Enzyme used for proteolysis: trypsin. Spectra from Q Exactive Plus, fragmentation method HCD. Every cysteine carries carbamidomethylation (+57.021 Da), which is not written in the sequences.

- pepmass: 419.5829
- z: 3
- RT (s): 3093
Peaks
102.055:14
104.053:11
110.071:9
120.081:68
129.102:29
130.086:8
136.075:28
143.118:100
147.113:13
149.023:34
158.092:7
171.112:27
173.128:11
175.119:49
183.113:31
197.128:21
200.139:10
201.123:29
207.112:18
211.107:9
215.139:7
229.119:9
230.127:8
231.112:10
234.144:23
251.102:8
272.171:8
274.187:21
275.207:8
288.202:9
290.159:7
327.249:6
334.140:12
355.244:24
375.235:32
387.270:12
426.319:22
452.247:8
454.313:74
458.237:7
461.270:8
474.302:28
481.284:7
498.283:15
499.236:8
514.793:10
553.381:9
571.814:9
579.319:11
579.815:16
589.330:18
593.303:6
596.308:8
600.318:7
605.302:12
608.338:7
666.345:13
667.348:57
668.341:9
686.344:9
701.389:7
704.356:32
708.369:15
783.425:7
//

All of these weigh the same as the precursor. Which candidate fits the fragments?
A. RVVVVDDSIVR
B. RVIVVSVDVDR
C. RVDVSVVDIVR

Best fit: A
How many b and y ions match? 9 for A, 1 for B and 3 for C.

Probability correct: 99%
Peak identities:
  454.313 b4
  120.081 b2-NH3 2+
  175.119 y1
  704.356 y6
  474.302 y4
  355.244 b3
  426.319 a4
  274.187 y2
  589.330 y5
  387.270 y3
  686.344 y6-H2O
  553.381 b5
  158.092 y1-NH3
  327.249 a3